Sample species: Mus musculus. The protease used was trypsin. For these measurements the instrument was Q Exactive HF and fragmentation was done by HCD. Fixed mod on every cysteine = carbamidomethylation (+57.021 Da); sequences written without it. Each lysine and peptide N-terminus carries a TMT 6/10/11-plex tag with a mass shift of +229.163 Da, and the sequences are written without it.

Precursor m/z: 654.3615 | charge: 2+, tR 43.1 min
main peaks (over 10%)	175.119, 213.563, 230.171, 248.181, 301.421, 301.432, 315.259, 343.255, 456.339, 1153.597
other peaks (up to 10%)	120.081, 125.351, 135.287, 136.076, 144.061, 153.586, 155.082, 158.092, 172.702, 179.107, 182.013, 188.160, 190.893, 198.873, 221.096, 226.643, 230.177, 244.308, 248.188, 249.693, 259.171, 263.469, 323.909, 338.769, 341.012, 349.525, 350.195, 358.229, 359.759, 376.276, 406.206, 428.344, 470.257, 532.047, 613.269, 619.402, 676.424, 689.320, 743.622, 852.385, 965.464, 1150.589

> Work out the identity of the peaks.
175.12 = y1+ | 406.21 = y4+ | 689.32 = y7+ | 852.39 = y8+ | 965.46 = y9+ | 343.26 = b1+ | 456.34 = b2+ | 619.40 = b3+ | 676.42 = b4+ | 158.09 = y1-NH3+ | 315.26 = a1+ | 428.34 = a2+ | 136.08 = Y immonium | 230.17 = cleaved tag

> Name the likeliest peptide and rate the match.
LLYGPESSGR (confidence 99%)

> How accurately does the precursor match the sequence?
m/z calculated: 654.3615. Resulting error: 0.0 ppm.

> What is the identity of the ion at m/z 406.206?
Peak at m/z 406.206, assigned y4+: the last 4 residues (SSGR), charge 1+.